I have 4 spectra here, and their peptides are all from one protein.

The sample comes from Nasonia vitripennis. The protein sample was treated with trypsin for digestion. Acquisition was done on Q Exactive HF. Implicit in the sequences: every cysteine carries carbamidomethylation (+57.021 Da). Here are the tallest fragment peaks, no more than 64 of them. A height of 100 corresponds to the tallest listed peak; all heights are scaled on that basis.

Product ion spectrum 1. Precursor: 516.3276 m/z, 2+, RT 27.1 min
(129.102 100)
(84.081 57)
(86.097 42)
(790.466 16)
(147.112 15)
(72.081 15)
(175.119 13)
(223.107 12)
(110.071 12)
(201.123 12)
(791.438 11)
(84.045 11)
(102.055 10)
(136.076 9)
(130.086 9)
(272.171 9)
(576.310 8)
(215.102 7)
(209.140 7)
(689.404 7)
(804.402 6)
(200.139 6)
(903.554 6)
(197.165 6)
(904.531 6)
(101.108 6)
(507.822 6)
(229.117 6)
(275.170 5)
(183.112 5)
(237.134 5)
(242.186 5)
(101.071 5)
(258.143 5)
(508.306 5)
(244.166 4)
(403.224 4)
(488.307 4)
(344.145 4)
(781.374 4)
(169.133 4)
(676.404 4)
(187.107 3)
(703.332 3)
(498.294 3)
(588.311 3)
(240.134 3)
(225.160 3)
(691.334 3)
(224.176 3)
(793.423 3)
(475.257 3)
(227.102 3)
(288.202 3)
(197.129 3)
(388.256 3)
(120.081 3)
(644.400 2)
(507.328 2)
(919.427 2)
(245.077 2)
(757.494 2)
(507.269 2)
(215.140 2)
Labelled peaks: 147.11 -> y1 | 275.17 -> y2 | 388.26 -> y3 | 790.47 -> y7 | 903.55 -> y8 | 242.19 -> b2 | 644.40 -> b6 | 129.10 -> y1-H2O | 130.09 -> y1-NH3 | 258.14 -> y2-NH3 | 224.18 -> b2-H2O | 225.16 -> b2-NH3 | 101.11 -> a1 | 507.33 -> precursor-H2O++ | 84.05 -> immonium Q-NH3 | 84.08 -> immonium K-NH3 | 86.10 -> immonium L/I | 101.07 -> immonium Q
Peptide candidates:
* KLTSTLLQK - secure, 99%

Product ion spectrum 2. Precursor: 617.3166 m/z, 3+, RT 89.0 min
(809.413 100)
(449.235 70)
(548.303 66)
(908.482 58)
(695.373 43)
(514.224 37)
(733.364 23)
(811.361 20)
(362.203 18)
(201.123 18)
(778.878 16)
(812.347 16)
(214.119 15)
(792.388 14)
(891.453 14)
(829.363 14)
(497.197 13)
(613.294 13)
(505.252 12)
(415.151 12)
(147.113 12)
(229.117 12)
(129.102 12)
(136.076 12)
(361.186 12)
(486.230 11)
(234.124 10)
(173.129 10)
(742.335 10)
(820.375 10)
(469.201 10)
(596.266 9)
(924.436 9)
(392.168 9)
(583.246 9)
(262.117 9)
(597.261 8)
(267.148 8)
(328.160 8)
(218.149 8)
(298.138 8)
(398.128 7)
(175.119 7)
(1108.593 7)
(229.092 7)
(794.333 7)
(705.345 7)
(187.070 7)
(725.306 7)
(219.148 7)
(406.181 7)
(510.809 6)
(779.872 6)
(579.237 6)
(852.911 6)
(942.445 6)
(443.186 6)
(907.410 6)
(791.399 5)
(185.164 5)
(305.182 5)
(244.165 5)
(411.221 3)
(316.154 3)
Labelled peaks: 147.11 -> y1 | 218.15 -> y2 | 305.18 -> y3 | 362.20 -> y4 | 449.24 -> y5 | 548.30 -> y6 | 695.37 -> y7 | 809.41 -> y8 | 908.48 -> y9 | 1108.59 -> y11 | 187.07 -> b2 | 415.15 -> b4 | 514.22 -> b5 | 613.29 -> b6 | 742.34 -> b7 | 829.36 -> b8 | 942.45 -> b9 | 129.10 -> y1-H2O | 201.12 -> y2-NH3 | 791.40 -> y8-H2O | 792.39 -> y8-NH3 | 891.45 -> y9-NH3 | 398.13 -> b4-NH3 | 497.20 -> b5-NH3 | 596.27 -> b6-NH3 | 725.31 -> b7-NH3 | 811.36 -> b8-H2O | 812.35 -> b8-NH3 | 924.44 -> b9-H2O | 486.23 -> a5 | 214.12 -> int. NV | 229.09 -> int. NN | 229.12 -> int. VE | 234.12 -> int. NF-CO | 262.12 -> int. NF | 328.16 -> int. NNV | 361.19 -> int. VNF | 443.19 -> int. DNNV
Peptide candidates:
* ADNNVVESIVNFVSGSAK - secure, 99%

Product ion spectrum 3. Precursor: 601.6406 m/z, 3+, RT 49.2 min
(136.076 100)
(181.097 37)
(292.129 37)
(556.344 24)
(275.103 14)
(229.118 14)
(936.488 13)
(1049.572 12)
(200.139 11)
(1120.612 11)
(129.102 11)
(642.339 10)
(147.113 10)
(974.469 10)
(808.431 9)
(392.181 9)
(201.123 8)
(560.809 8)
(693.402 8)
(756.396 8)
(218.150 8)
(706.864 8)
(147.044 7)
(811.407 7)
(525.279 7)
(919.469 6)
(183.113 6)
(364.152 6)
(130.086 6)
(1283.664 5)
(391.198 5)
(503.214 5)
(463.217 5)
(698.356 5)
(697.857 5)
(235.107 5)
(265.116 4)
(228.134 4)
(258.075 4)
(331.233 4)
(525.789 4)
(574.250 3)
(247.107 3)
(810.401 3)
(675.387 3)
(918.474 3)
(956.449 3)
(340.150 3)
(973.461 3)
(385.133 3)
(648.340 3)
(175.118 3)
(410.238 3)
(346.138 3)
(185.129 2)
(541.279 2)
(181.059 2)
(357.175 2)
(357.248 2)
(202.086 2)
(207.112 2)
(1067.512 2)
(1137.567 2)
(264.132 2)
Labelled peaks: 147.11 -> y1 | 218.15 -> y2 | 331.23 -> y3 | 556.34 -> y5 | 693.40 -> y6 | 808.43 -> y7 | 936.49 -> y8 | 1049.57 -> y9 | 1120.61 -> y10 | 560.81 -> y10++ | 1283.66 -> y11 | 642.34 -> y11++ | 706.86 -> y12++ | 756.40 -> y13++ | 292.13 -> b2 | 391.20 -> b3 | 129.10 -> y1-H2O | 130.09 -> y1-NH3 | 200.14 -> y2-H2O | 201.12 -> y2-NH3 | 918.47 -> y8-H2O | 919.47 -> y8-NH3 | 697.86 -> y12-H2O++ | 275.10 -> b2-NH3 | 503.21 -> b4-NH3 | 264.13 -> a2 | 185.13 -> int. AL | 207.11 -> int. YA-CO | 228.13 -> int. QV | 229.12 -> int. VE | 235.11 -> int. YA | 346.14 -> int. EYA-H2O | 357.18 -> int. QVE | 364.15 -> int. EYA | 392.18 -> int. VEY | 410.24 -> int. PQLA | 463.22 -> int. VEYA | 136.08 -> immonium Y | 698.36 -> y12-H2O++ 13C
Peptide candidates:
* YQVEYALQDHPQLAK - secure, 99%

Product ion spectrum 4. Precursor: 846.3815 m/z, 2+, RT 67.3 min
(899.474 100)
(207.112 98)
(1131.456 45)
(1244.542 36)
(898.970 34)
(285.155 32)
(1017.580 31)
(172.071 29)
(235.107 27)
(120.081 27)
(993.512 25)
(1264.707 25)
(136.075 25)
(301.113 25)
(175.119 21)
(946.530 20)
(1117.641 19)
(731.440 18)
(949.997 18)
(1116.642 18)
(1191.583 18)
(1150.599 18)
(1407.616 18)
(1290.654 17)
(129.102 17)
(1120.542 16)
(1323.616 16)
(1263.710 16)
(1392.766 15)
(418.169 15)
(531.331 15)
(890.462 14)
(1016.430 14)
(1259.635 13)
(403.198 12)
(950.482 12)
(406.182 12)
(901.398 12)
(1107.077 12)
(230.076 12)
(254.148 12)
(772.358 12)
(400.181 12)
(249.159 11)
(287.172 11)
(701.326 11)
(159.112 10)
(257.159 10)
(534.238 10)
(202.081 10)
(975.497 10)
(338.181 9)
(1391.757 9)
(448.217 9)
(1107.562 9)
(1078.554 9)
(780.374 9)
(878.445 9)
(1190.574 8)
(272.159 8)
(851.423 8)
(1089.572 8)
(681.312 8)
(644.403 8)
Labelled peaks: 175.12 -> y1 | 338.18 -> y2 | 701.33 -> y5 | 772.36 -> y6 | 901.40 -> y7 | 1016.43 -> y8 | 1131.46 -> y9 | 1244.54 -> y10 | 1407.62 -> y11 | 172.07 -> b2 | 285.16 -> b3 | 448.22 -> b4 | 257.16 -> a3 | 120.08 -> immonium F | 136.08 -> immonium Y
Peptide candidates:
* GNLYIDDEASFEYR - secure, 99%
Apparently also in the isolation window: SFSGGLSTPGGGHQFVASQSITAALR (3+), giving 235.11 -> b2 | 644.40 -> y6 | 731.44 -> y7 | 946.53 -> y9 | 1116.64 -> y11 | 1263.71 -> y12 | 1391.76 -> y13

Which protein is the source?
Glucosidase II subunit alpha (A0A7M6URH4).

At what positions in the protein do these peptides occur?
YQVEYALQDHPQLAK (101-115), ADNNVVESIVNFVSGSAK (312-329), GNLYIDDEASFEYR (825-838), KLTSTLLQK (853-861).

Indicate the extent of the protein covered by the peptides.
56 out of 928 residues (6%).